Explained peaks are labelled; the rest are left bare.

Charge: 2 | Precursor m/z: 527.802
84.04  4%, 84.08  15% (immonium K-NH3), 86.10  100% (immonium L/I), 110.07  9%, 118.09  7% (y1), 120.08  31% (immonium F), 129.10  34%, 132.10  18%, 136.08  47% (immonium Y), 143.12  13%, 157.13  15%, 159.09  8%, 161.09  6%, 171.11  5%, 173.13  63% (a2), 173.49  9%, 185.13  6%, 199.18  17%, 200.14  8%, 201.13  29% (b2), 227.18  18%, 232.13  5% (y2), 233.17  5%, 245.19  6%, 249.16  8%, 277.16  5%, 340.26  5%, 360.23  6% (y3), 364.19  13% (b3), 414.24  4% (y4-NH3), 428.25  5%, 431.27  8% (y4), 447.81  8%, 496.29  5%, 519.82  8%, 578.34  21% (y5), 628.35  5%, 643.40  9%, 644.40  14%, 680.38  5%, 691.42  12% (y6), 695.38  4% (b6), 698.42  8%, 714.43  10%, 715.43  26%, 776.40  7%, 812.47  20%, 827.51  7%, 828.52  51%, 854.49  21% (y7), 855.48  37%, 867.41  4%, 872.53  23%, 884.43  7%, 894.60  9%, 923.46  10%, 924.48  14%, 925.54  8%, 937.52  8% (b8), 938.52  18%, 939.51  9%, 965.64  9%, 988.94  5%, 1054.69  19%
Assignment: SLYLFAKNV
Certainty: firm, 99%
Competing matches: none in contention
Mods: none | Chemical formula: C51H79N11O13 | Monoisotopic mass: 1053.5859 Da | Matched intensity: 41% | Protein: Meiosis regulator and mRNA stability factor 1 (MARF1, Q9Y4F3) | Residues: 1486-1494 | Observed mass: 1053.589 Da
Looks chimeric with: LLLAAARLAAA (2+), giving y2 161.09, b2 227.18, b3 340.26, y7 643.40, y8 714.43, y9 827.51

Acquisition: Source species: Homo sapiens. Recorded for this sample: run type: fraction series; strain: SK-N-MC expressing HLA-A*02:01; material: cells; health: Ewing sarcoma; treatment: untreated; extract: HLA class I peptides (bb7.2 immunoprecipitation); fraction: 7. These are peptides measured without any protease digest. Instrument = Orbitrap Fusion.